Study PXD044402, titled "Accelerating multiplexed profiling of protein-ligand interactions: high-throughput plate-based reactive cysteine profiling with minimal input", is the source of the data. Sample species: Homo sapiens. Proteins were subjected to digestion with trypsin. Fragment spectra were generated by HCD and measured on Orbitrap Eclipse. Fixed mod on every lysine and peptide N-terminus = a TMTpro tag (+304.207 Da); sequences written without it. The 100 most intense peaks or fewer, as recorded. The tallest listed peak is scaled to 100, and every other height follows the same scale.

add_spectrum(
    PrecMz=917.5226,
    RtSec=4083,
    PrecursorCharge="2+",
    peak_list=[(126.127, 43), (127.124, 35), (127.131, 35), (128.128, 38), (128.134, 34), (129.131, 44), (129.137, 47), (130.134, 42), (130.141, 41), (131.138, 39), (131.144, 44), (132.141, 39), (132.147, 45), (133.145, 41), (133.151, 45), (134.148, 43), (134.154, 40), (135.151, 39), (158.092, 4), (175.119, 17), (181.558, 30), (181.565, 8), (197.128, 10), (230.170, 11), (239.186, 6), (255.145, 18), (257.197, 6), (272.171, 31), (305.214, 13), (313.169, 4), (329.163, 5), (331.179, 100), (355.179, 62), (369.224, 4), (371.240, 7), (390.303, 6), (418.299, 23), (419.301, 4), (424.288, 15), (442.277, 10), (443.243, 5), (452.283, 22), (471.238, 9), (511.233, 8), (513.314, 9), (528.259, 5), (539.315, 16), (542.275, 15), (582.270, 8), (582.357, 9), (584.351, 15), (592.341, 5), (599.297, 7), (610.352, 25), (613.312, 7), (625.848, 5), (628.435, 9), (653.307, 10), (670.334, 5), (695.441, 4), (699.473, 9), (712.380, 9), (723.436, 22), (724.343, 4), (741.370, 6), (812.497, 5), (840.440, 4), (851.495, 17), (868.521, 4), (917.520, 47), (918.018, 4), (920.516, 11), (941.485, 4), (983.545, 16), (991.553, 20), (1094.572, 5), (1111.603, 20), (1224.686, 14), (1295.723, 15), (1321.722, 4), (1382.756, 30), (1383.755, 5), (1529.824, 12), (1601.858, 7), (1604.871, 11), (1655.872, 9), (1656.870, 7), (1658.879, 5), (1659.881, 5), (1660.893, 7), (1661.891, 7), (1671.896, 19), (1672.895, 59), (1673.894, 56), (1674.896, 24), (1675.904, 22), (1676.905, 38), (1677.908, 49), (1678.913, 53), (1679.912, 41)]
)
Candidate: FSALVPAFDPRPGR (confidence 0.90) or FSALVPAFDPRGPR (confidence 0.05)
Formula: C79[13C]7H133N21[15N]2O21 | Theoretical neutral mass: 1833.0222 Da | Precursor error: +4.6 ppm | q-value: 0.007 | Source protein: E3 ubiquitin-protein ligase HECTD1 (HECTD1, Q9ULT8) | Position in protein: 1771-1784 | Protein's organism: Homo sapiens | Observed mass: 1833.031 Da | Order taken from the database: V5-G13
Marked peaks under the best match: 129.137 -> reporter, 917.520 -> prec++, 133.151 -> reporter, 132.147 -> reporter, 131.144 -> reporter, 129.131 -> reporter, 126.127 -> reporter, 134.148 -> reporter, 130.134 -> reporter, 130.141 -> reporter, 133.145 -> reporter, 134.154 -> reporter, 132.141 -> reporter, 131.138 -> reporter, 135.151 -> reporter, 128.128 -> reporter, 127.131 -> reporter, 127.124 -> reporter, 128.134 -> reporter, 1382.756 -> y(13), 610.352 -> b(3), 452.283 -> b(1), 723.436 -> b(4), 1111.603 -> y(10), 175.119 -> y(1), 539.315 -> b(2), 424.288 -> a(1), 1295.723 -> y(12), 1224.686 -> y(11), 305.214 -> tag ion, 1383.755 -> y(13) isotope, 592.341 -> b(3)-H2O, 1094.572 -> y(10)-NH3, 158.092 -> y(1)-NH3, 695.441 -> a(4), 918.018 -> prec++ isotope